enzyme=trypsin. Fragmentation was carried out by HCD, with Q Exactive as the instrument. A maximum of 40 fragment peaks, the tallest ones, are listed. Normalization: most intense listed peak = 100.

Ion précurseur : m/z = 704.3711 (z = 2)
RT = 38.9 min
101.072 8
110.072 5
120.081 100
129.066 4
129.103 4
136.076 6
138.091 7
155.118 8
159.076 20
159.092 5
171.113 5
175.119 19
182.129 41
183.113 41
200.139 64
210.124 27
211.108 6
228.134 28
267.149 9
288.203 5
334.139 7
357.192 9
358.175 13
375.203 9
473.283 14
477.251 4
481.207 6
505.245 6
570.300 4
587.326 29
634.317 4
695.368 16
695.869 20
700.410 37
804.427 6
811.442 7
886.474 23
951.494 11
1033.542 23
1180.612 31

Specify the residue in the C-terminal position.
The residue is arginine (R).

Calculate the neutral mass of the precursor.
1406.728 Da, which is the difference m/z − 1.00728 multiplied by 2.

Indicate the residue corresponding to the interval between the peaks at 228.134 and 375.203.
The step is 147.069; phenylalanine (F) has residue mass 147.068 and matches it.

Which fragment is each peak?
| m/z | ion |
|---|---|
| 175.119 | y1 |
| 288.203 | y2 |
| 473.283 | y4 |
| 587.326 | y5 |
| 700.410 | y6 |
| 886.474 | y7 |
| 1033.542 | y8 |
| 1180.612 | y9 |
| 228.134 | b2 |
| 375.203 | b3 |
| 570.300 | y5-NH3 |
| 210.124 | b2-H2O |
| 211.108 | b2-NH3 |
| 357.192 | b3-H2O |
| 358.175 | b3-NH3 |
| 505.245 | b4-NH3 |
| 101.072 | a1 |
| 200.139 | a2 |
| 695.368 | precursor-H2O++ |
| 334.139 | FE[Carbamidomethyl] internal |
| 481.207 | FFE[Carbamidomethyl] internal |
| 120.081 | imm F |
| 695.869 | precursor-H2O++ M+1 |

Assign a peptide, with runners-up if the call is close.
QVFFE[Carbamidomethyl]LNGQLR
Confidence in the match: 0.90